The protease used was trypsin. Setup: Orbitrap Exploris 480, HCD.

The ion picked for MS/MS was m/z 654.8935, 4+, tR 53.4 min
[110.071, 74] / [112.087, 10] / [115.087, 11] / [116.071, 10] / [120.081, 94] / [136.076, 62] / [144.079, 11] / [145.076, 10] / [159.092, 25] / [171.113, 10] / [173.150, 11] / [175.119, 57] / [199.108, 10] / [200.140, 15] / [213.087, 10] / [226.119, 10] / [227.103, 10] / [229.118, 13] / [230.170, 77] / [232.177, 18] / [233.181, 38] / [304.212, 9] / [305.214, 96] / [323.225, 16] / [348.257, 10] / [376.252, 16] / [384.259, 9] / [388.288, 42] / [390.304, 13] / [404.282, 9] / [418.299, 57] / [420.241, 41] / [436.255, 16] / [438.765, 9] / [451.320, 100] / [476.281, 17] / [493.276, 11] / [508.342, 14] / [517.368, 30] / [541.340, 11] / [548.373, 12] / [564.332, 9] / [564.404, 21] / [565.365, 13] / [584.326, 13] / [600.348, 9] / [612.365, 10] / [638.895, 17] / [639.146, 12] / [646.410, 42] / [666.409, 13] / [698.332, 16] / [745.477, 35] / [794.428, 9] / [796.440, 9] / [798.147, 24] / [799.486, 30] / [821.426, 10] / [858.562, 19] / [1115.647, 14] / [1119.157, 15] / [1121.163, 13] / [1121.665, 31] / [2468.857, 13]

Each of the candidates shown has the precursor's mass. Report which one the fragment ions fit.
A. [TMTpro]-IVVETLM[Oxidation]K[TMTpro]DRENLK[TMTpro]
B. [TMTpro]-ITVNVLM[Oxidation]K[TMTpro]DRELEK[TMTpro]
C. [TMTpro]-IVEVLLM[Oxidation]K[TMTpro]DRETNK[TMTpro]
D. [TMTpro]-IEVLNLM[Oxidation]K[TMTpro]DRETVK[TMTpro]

[TMTpro]-IVEVLLM[Oxidation]K[TMTpro]DRETNK[TMTpro], choice C. Matched b and y ion counts: 5 for A, 2 for B, 9 for C and 3 for D.

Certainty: 0.99
Labelled peaks:
m/z 451.320: y1
m/z 565.365: y2
m/z 666.409: y3
m/z 476.281: y5++
m/z 418.299: b1
m/z 517.368: b2
m/z 646.410: b3
m/z 745.477: b4
m/z 858.562: b5
m/z 390.304: a1
m/z 638.895: precursor-CH4SO++++
m/z 112.087: imm(R-NH3)
m/z 305.214: tag ion
m/z 639.146: precursor-CH4SO++++ 13C